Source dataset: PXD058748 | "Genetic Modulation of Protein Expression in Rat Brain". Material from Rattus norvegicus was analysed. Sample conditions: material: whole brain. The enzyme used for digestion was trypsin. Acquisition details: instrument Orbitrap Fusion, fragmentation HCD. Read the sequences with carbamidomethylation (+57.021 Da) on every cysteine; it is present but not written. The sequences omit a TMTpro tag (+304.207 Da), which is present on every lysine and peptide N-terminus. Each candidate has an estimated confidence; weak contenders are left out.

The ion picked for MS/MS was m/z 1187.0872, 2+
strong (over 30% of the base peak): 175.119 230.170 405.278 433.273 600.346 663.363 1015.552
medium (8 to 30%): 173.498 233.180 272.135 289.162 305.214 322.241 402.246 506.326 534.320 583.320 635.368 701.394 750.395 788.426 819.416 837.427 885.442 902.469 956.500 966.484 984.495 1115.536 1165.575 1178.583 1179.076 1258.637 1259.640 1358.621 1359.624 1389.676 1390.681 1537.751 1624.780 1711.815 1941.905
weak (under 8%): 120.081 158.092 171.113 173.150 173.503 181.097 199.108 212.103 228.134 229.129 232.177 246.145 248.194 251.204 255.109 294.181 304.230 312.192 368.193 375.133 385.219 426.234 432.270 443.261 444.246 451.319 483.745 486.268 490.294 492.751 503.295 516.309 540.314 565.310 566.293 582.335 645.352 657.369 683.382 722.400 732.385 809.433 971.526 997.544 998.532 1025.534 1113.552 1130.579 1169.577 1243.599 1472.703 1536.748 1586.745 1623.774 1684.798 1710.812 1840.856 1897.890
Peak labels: {"b1": 433.273, "y9": 1015.552, "y5": 600.346, "b3": 663.363, "a1": 405.278, "y1": 175.119, "tag ion": 305.214, "p-17(2+) M+1": 1179.076, "b2": 534.320, "b5": 837.427, "y5-17": 583.320, "b6": 984.495, "b4": 750.395, "b10 M+1": 1359.624, "b7": 1115.536, "y12 M+1": 1259.640, "p-17(2+)": 1178.583, "y8": 902.469, "y12": 1258.637, "y2-17": 272.135, "y13 M+1": 1390.681, "b10": 1358.621, "y7": 788.426, "y6": 701.394, "b5-18": 819.416, "b6-18": 966.484, "a6": 956.500, "a3": 635.368, "y2": 289.162, "a2": 506.326, "y13": 1389.676, "y3": 402.246, "y8-17": 885.442, "y14 M+1": 1537.751, "internal TP": 199.108, "y3-17": 385.219, "a5": 809.433, "y10": 1130.579, "internal PTLN": 426.234, "y16": 1710.812, "internal PTL-18": 294.181, "internal TP-18": 181.097, "y9-17": 998.532, "b3-18": 645.352, "imm. F": 120.081, "internal IN": 228.134, "internal PTL": 312.192, "y14": 1536.748, "y10-17": 1113.552, "b4-18": 732.385, "y15": 1623.774, "internal MAGD": 375.133, "y1-17": 158.092, "a4": 722.400, "y5-18": 582.335, "internal TP-28": 171.113, "b9": 1243.599, "b2-18": 516.309, "y4": 503.295, "y4-17": 486.268, "y9-18": 997.544, "y6-18": 683.382}
Call: QTESSFMAGDINSTPTLNR (99%)
Modified residues: only the fixed ones | Molecular formula: C93[13C]7H162N26[15N]2O36S | Calculated monoisotopic mass: 2372.1603 Da | Intensity explained: 79% | Backbone bonds with an ion: 17 of 18 | Protein: Adhesion G protein-coupled receptor L1 (Adgrl1, O88917) | Residues: 1203-1221 | Precursor neutral mass: 2372.160 Da | Order not shown by the fragments: A8-G9